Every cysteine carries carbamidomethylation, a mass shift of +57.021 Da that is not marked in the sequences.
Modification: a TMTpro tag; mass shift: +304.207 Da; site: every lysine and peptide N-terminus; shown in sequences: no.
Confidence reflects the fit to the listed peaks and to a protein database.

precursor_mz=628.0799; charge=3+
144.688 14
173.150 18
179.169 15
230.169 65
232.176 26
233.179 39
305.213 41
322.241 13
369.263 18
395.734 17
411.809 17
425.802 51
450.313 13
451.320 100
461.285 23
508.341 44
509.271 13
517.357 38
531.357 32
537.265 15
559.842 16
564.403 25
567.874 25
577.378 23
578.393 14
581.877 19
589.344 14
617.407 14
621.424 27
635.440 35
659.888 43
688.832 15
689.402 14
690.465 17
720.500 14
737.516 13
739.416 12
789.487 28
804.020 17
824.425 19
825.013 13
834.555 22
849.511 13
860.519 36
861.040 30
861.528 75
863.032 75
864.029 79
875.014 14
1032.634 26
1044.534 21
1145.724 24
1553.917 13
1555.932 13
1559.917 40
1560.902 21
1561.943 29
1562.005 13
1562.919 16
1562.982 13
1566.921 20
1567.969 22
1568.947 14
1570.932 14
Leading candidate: KLPNTVLGK
Conf.: 0.99
Next best: n/a
PTMs: only the fixed ones
Formula: C68[13C]21H155N15[15N]6O21
Cleavages seen: 7 of 8
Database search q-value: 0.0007
Species: Homo sapiens
Observed mass: 1881.218 Da
Peptide ends: one end was not made by the enzyme
Residues whose order the peaks leave open: P3-N4
Explained peaks: 451.320 (y1), 425.802 (b2++), 508.341 (y2), 305.213 (cleaved tag), 531.357 (b4++), 621.424 (y3), 1032.634 (y7), 1145.724 (y8), 581.877 (b5++), 369.263 (b1++), 720.500 (y4), 737.516 (b1)

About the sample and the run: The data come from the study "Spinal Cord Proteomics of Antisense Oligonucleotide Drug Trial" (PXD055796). Organism: Homo sapiens. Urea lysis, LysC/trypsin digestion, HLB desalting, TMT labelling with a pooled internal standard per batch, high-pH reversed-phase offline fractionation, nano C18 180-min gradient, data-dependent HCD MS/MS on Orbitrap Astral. Proteins were subjected to digestion with trypsin. These are HCD spectra acquired on Orbitrap Astral.